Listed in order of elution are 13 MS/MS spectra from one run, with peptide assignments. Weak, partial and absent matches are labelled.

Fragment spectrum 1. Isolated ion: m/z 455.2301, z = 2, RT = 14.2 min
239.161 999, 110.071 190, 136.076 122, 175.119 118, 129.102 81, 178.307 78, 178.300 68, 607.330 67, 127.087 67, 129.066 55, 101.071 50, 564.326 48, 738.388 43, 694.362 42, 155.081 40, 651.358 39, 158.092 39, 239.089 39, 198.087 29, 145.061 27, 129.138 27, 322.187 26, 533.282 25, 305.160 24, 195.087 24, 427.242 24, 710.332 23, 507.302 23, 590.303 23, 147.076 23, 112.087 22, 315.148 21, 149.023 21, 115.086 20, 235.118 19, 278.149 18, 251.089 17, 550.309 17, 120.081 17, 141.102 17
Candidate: GASSGGK[+43.0058]FR (0.90)
Backbone bonds with an ion: 6 of 8 | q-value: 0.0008
What each peak is: 101.071 -> a2 | 112.087 -> immonium R-NH3 | 120.081 -> immonium F | 129.066 -> b2 | 158.092 -> y1-NH3 | 175.119 -> y1 | 198.087 -> b3-H2O | 305.160 -> y2-NH3 | 322.187 -> y2 | 533.282 -> y4-NH3 | 550.309 -> y4 | 590.303 -> y5-NH3 | 607.330 -> y5 | 694.362 -> y6

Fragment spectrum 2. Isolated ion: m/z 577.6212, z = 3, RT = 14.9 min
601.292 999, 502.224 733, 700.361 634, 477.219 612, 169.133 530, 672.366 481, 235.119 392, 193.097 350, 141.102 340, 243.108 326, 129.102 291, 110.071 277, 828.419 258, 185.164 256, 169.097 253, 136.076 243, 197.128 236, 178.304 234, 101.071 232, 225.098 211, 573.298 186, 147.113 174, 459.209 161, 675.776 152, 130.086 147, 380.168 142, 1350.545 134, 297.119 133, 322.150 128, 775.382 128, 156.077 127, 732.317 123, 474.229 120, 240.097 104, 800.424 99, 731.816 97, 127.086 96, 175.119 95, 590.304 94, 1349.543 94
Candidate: TRDEVVQQGQLPHSH (0.99)
Backbone bonds with an ion: 10 of 14 | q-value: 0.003
What each peak is: 101.071 -> immonium Q | 110.071 -> immonium H | 156.077 -> y1 | 225.098 -> y2-H2O | 235.119 -> PH internal | 243.108 -> y2 | 322.150 -> PHS internal | 380.168 -> y3 | 459.209 -> y4-H2O | 474.229 -> a4 | 477.219 -> y4 | 502.224 -> b4 | 573.298 -> a5 | 590.304 -> y5 | 601.292 -> b5 | 672.366 -> a6 | 700.361 -> b6 | 775.382 -> y7 | 800.424 -> a7 | 828.419 -> b7

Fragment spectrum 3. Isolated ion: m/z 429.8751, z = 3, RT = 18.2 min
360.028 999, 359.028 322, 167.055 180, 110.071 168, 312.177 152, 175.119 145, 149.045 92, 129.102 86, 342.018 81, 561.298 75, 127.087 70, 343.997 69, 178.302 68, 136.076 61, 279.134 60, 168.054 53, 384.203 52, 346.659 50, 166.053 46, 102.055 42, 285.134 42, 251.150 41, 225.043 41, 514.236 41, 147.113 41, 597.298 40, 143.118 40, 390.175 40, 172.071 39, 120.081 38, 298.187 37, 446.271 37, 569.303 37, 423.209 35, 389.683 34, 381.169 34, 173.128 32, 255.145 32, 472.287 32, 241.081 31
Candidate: [+27.9949]-RLM[+15.9949]SELSDHR (0.35)
What each peak is: 102.055 -> immonium E | 110.071 -> immonium H | 175.119 -> y1 | 298.187 -> b2 | 312.177 -> y2 | 514.236 -> y4 | 597.298 -> b5-CH4SO

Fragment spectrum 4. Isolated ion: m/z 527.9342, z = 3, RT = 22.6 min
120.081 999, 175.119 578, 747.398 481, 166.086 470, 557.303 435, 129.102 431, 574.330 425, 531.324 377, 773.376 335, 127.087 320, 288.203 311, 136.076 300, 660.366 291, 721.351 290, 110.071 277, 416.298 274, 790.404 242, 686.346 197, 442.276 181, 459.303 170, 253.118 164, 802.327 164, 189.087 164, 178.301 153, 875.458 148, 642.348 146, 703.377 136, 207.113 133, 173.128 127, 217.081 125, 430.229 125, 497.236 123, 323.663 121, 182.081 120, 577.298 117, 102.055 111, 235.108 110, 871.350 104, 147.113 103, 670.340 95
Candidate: KVDSFSGASEDK[+43.0058]LR (0.90)
Backbone bonds with an ion: 9 of 13 | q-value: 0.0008
What each peak is: 102.055 -> immonium E | 120.081 -> immonium F | 175.119 -> y1 | 189.087 -> SE-CO internal | 207.113 -> SF-CO internal | 217.081 -> SE internal | 235.108 -> SF internal | 288.203 -> y2 | 323.663 -> b6-H2O^2 | 430.229 -> b4 | 442.276 -> y3-NH3 | 459.303 -> y3 | 557.303 -> y4-NH3 | 574.330 -> y4 | 577.298 -> b5 | 686.346 -> y5-NH3 | 703.377 -> y5 | 721.351 -> b7 | 773.376 -> y6-NH3 | 790.404 -> y6

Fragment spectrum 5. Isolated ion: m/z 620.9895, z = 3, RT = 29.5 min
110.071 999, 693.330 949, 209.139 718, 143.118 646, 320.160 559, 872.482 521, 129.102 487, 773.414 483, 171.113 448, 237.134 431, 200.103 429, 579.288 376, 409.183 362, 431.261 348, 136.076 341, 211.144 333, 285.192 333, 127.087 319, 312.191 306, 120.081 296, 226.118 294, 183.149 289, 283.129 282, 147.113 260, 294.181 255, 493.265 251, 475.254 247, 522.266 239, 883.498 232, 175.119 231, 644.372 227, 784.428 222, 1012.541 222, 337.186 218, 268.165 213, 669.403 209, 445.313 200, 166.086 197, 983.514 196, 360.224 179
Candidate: unidentified

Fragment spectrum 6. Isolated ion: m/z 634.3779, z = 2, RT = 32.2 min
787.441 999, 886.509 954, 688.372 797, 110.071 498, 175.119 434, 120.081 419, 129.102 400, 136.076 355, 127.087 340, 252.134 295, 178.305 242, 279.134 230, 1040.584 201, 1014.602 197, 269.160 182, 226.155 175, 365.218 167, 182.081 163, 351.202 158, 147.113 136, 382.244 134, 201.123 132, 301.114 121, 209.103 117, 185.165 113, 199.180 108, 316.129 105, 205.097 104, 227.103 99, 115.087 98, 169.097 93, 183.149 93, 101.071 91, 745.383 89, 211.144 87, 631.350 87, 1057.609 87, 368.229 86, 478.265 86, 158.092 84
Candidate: LPK[+43.0058]VVGGQSLAR (0.90)
Backbone bonds with an ion: 6 of 11 | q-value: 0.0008
What each peak is: 101.071 -> immonium Q | 158.092 -> y1-NH3 | 175.119 -> y1 | 183.149 -> a2 | 201.123 -> SL internal | 211.144 -> b2 | 269.160 -> PK[+43.0058] internal | 365.218 -> b3-NH3 | 368.229 -> PK[+43.0058]V internal | 382.244 -> b3 | 631.350 -> y6 | 688.372 -> y7 | 787.441 -> y8 | 886.509 -> y9 | 1040.584 -> y10-NH3 | 1057.609 -> y10

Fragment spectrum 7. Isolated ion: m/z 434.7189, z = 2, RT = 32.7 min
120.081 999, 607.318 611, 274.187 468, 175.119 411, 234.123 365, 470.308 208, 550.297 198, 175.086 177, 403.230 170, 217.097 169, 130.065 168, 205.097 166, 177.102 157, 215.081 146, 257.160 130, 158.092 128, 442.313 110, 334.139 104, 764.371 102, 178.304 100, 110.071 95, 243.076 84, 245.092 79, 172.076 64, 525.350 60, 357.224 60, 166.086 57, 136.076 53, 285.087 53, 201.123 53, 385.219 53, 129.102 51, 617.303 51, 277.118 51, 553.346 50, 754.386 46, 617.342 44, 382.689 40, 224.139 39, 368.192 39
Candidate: NFGFEVR (0.99)
Backbone bonds with an ion: 6 of 6 | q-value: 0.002
What each peak is: 120.081 -> immonium F | 158.092 -> y1-NH3 | 175.119 -> y1 | 177.102 -> FG-CO internal | 205.097 -> FG internal | 234.123 -> a2 | 245.092 -> b2-NH3 | 257.160 -> y2-NH3 | 274.187 -> y2 | 277.118 -> FE internal | 334.139 -> GFE internal | 385.219 -> y3-H2O | 403.230 -> y3 | 550.297 -> y4 | 607.318 -> y5 | 754.386 -> y6

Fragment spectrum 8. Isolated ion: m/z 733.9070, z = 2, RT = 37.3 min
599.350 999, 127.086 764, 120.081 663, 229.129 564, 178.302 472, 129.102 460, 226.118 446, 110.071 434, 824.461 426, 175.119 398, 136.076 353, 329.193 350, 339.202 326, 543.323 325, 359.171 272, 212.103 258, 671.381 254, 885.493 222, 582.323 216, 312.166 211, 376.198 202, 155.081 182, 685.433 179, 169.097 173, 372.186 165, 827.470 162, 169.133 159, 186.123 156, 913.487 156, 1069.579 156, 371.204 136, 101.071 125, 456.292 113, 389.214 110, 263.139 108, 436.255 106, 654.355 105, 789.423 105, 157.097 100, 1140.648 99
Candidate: GK[+43.0058]FAPVPQPLQNK (0.40)
What each peak is: 101.071 -> immonium Q | 120.081 -> immonium F | 129.102 -> y1-H2O | 212.103 -> b2-NH3 | 229.129 -> b2 | 339.202 -> QPL internal | 359.171 -> b3-NH3 | 371.204 -> y3-H2O | 372.186 -> y3-NH3 | 376.198 -> b3 | 389.214 -> y3 | 436.255 -> PQPL internal | 582.323 -> y5-NH3 | 599.350 -> y5 | 824.461 -> y7

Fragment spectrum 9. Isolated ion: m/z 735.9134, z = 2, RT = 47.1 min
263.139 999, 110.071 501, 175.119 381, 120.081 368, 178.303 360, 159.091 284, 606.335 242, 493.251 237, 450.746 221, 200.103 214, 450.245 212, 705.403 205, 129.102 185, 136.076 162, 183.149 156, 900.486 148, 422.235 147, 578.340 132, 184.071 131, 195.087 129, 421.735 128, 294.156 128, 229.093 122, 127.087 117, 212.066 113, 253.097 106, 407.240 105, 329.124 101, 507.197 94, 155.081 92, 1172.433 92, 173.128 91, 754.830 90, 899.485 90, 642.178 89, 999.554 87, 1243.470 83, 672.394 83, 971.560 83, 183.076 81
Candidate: AQVHGIVHGVPLPF (0.99)
Backbone bonds with an ion: 7 of 13 | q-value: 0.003
What each peak is: 110.071 -> immonium H | 120.081 -> immonium F | 183.076 -> b2-NH3 | 195.087 -> HG internal | 200.103 -> b2 | 263.139 -> y2 | 294.156 -> VHG internal | 407.240 -> VHGI internal | 421.735 -> b8^2 | 450.245 -> b9^2 | 450.746 -> b9^2 isotope | 493.251 -> b5 | 578.340 -> a6 | 606.335 -> b6 | 705.403 -> b7 | 899.485 -> b9

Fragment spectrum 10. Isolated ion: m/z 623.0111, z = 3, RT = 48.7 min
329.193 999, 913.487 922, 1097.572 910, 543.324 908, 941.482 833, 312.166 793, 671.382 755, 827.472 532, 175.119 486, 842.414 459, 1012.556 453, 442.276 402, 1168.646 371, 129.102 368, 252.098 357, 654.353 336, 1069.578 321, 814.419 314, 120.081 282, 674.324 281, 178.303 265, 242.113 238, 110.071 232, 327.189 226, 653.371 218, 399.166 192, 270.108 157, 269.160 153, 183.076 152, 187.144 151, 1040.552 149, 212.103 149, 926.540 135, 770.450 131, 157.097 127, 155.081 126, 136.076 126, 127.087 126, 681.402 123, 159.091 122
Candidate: [+27.9949]-GPSFTRPAVVGVQTLPGR (0.85)
Backbone bonds with an ion: 12 of 17 | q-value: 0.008
What each peak is: 120.081 -> immonium F | 129.102 -> VG-CO internal | 155.081 -> a2 | 157.097 -> VG internal | 175.119 -> y1 | 183.076 -> b2 | 242.113 -> a3 | 252.098 -> b3-H2O | 270.108 -> b3 | 312.166 -> y3-NH3 | 327.189 -> y6-H2O^2 | 329.193 -> y3 | 399.166 -> b4-H2O | 442.276 -> y4 | 543.324 -> y5 | 653.371 -> y6-H2O | 654.353 -> y6-NH3 | 671.382 -> y6 | 674.324 -> b6 | 770.450 -> y7 | 814.419 -> a8 | 827.472 -> y8 | 842.414 -> b8 | 913.487 -> a9 | 926.540 -> y9 | 941.482 -> b9 | 1012.556 -> a10 | 1040.552 -> b10 | 1069.578 -> a11 | 1097.572 -> b11

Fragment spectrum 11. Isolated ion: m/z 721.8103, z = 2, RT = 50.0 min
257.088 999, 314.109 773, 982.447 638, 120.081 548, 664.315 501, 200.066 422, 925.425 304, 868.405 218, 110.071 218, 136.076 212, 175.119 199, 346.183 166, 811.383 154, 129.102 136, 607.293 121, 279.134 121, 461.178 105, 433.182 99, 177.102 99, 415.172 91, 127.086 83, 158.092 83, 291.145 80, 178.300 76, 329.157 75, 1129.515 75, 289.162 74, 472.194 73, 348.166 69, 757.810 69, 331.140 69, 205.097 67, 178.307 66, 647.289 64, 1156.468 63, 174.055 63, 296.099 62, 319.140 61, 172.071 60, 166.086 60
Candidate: [+27.9949]-GGGGGFGGGFGGGFGGGR (0.90)
Backbone bonds with an ion: 12 of 17 | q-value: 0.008
What each peak is: 120.081 -> immonium F | 158.092 -> y1-NH3 | 172.071 -> a3 | 175.119 -> y1 | 177.102 -> GF-CO internal | 200.066 -> b3 | 205.097 -> GF internal | 257.088 -> b4 | 289.162 -> y3 | 296.099 -> b5-H2O | 314.109 -> b5 | 319.140 -> GGGF internal | 329.157 -> y4-NH3 | 346.183 -> y4 | 433.182 -> a6 | 461.178 -> b6 | 607.293 -> y7 | 647.289 -> y8-NH3 | 664.315 -> y8 | 811.383 -> y9 | 868.405 -> y10 | 925.425 -> y11 | 982.447 -> y12 | 1129.515 -> y13

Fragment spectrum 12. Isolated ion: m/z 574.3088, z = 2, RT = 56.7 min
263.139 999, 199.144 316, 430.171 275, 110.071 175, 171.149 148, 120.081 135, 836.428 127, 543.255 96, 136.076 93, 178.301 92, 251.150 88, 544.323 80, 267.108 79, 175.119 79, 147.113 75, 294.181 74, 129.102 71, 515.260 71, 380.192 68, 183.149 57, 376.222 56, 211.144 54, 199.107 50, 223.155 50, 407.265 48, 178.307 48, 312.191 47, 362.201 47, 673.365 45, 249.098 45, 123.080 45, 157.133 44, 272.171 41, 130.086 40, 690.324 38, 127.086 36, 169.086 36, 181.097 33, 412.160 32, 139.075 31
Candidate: [+27.9949]-VAIYEHLFK (0.85)
Backbone bonds with an ion: 7 of 8 | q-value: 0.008
What each peak is: 110.071 -> immonium H | 120.081 -> immonium F | 129.102 -> y1-H2O | 130.086 -> y1-NH3 | 136.076 -> immonium Y | 147.113 -> y1 | 181.097 -> b2-H2O | 199.107 -> b2 | 294.181 -> y2 | 312.191 -> b3 | 380.192 -> EHL internal | 407.265 -> y3 | 412.160 -> YEH-H2O internal | 430.171 -> YEH internal | 543.255 -> IYEH internal | 544.323 -> y4 | 673.365 -> y5 | 836.428 -> y6

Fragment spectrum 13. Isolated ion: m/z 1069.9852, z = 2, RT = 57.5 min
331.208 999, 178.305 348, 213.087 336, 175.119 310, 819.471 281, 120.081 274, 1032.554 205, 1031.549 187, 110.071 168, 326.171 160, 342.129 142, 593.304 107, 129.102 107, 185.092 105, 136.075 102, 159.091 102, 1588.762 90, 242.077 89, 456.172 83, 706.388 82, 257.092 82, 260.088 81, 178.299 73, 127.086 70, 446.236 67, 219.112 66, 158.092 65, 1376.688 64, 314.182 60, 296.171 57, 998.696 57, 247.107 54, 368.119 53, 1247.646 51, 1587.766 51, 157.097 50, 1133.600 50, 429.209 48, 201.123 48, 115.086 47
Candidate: GSDGSFPDENTPDLLFDGVR via the M+1 peak (0.75); or GSDGSFPDEN[+0.9840]TPDLLFDGVR (0.15)
Either deamidation, or the instrument picked a heavier isotope.
What each peak is under the best match: 120.081 -> immonium F | 129.102 -> GV-CO internal | 157.097 -> GV internal | 158.092 -> y1-NH3 | 175.119 -> y1 | 185.092 -> PD-CO internal | 213.087 -> PD internal | 242.077 -> b3-H2O | 260.088 -> b3 | 314.182 -> y3-NH3 | 326.171 -> PDL internal | 331.208 -> y3 | 342.129 -> PDE internal | 429.209 -> y4-NH3 | 446.236 -> y4 | 456.172 -> PDEN internal | 593.304 -> y5 | 706.388 -> y6 | 819.471 -> y7 | 1031.549 -> y9 | 1032.554 -> y9 isotope | 1587.766 -> y14 | 1588.762 -> y14 isotope

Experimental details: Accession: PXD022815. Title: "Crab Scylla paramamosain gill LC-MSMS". Source species: Scylla paramamosain. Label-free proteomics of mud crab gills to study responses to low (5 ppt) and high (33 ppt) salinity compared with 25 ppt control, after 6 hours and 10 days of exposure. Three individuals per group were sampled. Digested with trypsin. The peptide ions were fragmented by HCD; the mass spectrometer was Orbitrap Fusion Lumos.